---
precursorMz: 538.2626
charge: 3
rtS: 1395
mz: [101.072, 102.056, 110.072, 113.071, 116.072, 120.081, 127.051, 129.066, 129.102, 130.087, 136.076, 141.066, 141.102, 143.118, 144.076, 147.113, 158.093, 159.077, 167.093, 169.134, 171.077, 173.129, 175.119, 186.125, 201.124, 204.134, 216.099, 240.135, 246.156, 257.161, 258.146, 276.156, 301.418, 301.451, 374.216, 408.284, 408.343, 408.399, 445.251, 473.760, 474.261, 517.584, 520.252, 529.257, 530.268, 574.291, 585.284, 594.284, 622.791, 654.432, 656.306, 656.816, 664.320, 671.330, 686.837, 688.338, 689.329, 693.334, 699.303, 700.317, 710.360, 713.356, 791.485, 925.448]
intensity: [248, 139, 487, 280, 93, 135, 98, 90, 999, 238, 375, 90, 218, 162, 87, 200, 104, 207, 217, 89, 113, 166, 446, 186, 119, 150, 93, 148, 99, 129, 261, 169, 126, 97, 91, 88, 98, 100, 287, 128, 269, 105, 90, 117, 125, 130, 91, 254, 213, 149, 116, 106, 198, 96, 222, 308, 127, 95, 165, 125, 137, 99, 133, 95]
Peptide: [+57.0215]-NLRPGDSQNEAQAR, tentative, 45%; alternatively NLRPGD[+57.0215]SQNEAQAR, doubtful, 25%
The site of the modification is ambiguous.
Labelled peaks, assuming the first:
- 101.072: imm. Q
- 102.056: imm. E
- 144.076: a1
- 158.093: y1-NH3
- 175.119: y1
- 246.156: y2
- 257.161: a2
- 374.216: y3
- 445.251: y4
- 520.252: b9^2+
- 574.291: y5
- 656.306: y12-NH3^2+
- 688.338: y6
- 693.334: b6-NH3
- 710.360: b6
- 925.448: b8

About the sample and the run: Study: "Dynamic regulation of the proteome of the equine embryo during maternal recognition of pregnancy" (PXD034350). Biological source: Equus caballus. Recorded for this sample: material: embryo (conceptus). For digestion, trypsin was used. The instrument in this experiment was Q Exactive HF; ions were fragmented by HCD.